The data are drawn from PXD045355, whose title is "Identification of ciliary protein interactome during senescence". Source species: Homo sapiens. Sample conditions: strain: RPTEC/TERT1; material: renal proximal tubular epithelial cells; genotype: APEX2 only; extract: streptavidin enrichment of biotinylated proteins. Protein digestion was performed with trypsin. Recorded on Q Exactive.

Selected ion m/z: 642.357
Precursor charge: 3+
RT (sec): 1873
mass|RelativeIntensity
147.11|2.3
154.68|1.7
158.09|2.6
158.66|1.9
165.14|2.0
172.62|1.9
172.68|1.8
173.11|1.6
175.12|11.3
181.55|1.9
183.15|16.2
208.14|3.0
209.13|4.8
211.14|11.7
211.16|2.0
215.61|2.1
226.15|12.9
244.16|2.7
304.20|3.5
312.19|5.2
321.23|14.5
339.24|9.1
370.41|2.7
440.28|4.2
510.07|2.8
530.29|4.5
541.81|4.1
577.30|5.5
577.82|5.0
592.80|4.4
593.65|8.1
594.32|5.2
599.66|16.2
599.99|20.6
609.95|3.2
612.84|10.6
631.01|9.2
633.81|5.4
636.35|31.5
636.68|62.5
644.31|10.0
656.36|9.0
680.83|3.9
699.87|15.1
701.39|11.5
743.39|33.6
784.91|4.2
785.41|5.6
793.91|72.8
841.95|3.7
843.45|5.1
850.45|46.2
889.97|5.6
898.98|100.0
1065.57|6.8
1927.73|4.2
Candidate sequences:
1. KPLTSSSAAPQRPISTQR, 99%
Theoretical neutral mass: 1924.0490 Da
Backbone bonds with an ion: 9 of 17
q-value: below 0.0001
Neutral mass: 1924.049 Da
Ions assigned: 898.98 -> y(17)²⁺, 793.91 -> y(15)²⁺, 636.68 -> p-NH3³⁺, 850.45 -> y(16)²⁺, 743.39 -> y(14)²⁺, 636.35 -> p-H2O³⁺, 599.99 -> y(17)³⁺ isotope, 599.66 -> y(17)³⁺, 183.15 -> internal PL-CO, 699.87 -> y(13)²⁺, 321.23 -> b(3)-H2O, 226.15 -> b(2), 211.14 -> internal PL, 175.12 -> y(1), 612.84 -> b(12)²⁺, 339.24 -> b(3), 656.36 -> y(12)²⁺, 1065.57 -> y(9)-NH3, 785.41 -> y(15)-NH3²⁺, 889.97 -> y(17)-H2O²⁺, 312.19 -> internal PLT, 843.45 -> b(9), 209.13 -> b(2)-NH3, 440.28 -> b(4), 784.91 -> y(15)-H2O²⁺, 541.81 -> y(9)²⁺, 841.95 -> y(16)-NH3²⁺, 208.14 -> b(2)-H2O, 158.09 -> y(1)-NH3